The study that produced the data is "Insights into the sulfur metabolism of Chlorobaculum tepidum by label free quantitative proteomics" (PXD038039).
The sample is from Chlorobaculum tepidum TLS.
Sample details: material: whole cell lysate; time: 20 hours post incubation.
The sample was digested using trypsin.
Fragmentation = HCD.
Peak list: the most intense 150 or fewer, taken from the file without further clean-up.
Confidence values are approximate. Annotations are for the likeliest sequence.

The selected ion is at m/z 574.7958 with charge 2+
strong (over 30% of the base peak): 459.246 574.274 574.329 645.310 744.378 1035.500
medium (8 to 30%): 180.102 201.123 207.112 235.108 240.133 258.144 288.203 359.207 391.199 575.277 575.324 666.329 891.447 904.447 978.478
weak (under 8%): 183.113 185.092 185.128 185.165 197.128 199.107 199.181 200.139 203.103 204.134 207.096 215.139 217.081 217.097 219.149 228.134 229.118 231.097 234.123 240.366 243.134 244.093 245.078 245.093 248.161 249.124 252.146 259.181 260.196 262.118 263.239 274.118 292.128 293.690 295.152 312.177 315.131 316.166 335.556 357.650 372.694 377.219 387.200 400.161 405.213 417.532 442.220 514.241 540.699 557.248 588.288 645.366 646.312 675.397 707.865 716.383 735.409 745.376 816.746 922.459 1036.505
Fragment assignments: {"312.177": "y2 +HR", "459.246": "y3 +F", "645.310": "y5 +AD", "744.378": "y6 +V", "372.694": "y6^2", "891.447": "y7 +F", "978.478": "y8 +S", "1035.500": "y9 +G", "258.144": "b3 +IGS", "405.213": "b4 +F", "295.152": "y2-NH3", "442.220": "y3-NH3", "557.248": "y4-NH3", "240.133": "b3-H2O", "387.200": "b4-H2O", "377.219": "a4", "207.112": "int. SF-CO", "217.097": "int. SF-H2O", "235.108": "int. SF", "274.118": "int. GSF-H2O", "292.128": "int. GSF", "391.199": "int. GSFV", "400.161": "int. DFH", "646.312": "y5 isotope", "745.376": "y6 isotope", "1036.505": "y9 isotope"}
Plausible peptides:
#1 IGSFVADFHR - 0.99
Modified residues: none; Precursor mass error: -0.3 ppm; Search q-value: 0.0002; Protein: Fructose-1,6-bisphosphatase class 1 (fbp, Q8KFG8); Location: 243-252; Organism: Chlorobaculum tepidum; Cleavage: one end was not made by the enzyme; Order taken from the database: A6-D7, H9-R10